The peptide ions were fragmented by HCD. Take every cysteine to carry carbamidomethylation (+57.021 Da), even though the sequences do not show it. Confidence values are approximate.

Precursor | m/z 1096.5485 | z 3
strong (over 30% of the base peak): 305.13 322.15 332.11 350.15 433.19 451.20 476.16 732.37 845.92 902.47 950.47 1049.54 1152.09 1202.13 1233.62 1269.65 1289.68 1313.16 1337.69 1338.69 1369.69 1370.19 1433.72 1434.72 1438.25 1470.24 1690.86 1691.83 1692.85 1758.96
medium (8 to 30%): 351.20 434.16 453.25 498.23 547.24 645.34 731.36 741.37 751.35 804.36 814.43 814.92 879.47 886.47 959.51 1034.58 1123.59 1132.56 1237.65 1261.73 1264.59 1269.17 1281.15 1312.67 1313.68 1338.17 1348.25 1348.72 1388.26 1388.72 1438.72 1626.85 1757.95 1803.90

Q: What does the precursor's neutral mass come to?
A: The calculation (m/z − 1.00728) × 3 returns 3286.624 Da.

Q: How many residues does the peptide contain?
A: The peptide is 28 residues long.

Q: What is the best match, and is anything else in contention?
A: WYTVNSAYGDTIIIPCRLDVPQNLM(+15.99)FGK
Est. probability: 99%

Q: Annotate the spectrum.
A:
* 1370.19 = y24²⁺ 13C
* 845.92 = y14²⁺
* 322.15 = a2
* 950.47 = y8
* 1690.86 = y14
* 350.15 = b2
* 1233.62 = y21²⁺
* 451.20 = b3
* 1152.09 = y20²⁺
* 1369.69 = y24²⁺
* 433.19 = b3-H2O
* 1337.69 = y24-CH4SO²⁺
* 902.47 = y15²⁺
* 1049.54 = y9
* 453.25 = internal PQNL
* 351.20 = y3
* 751.35 = b6
* 1626.85 = y14-CH4SO
* 1312.67 = y23²⁺
* 1803.90 = y15
* 886.47 = y8-CH4SO
* 498.23 = y4
* 741.37 = internal PCRLDV
* 1269.17 = y22²⁺
* 804.36 = b7-H2O
* 1123.59 = y19²⁺

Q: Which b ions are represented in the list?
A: b2, b3 and b6.